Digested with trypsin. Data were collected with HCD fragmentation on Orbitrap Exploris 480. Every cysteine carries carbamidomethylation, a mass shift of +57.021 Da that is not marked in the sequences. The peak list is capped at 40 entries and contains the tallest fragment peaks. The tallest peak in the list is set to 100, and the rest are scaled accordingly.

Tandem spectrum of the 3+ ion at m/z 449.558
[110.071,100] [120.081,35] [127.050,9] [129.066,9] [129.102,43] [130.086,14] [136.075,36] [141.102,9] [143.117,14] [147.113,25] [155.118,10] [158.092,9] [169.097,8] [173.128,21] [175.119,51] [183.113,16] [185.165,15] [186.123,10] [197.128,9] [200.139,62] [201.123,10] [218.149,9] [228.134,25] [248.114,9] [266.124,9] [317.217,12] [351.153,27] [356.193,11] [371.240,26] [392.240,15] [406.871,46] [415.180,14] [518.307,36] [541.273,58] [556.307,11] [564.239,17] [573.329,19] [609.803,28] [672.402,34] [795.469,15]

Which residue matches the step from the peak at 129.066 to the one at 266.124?
Taking the difference yields 137.058, in agreement with histidine (H), residue mass 137.059.

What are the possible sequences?
GAHYREDFPVR
Probability: 0.99

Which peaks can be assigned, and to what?
175.12: y(1) | 371.24: y(3) | 186.12: y(3)^2 | 518.31: y(4) | 541.27: y(8)^2 | 609.80: y(9)^2 | 406.87: y(9)^3 | 129.07: b(2) | 266.12: b(3) | 415.18: b(7)^2 | 158.09: y(1)-NH3 | 248.11: b(3)-H2O | 197.13: int PV | 564.24: int YRED | 110.07: imm(H) | 120.08: imm(F) | 136.08: imm(Y)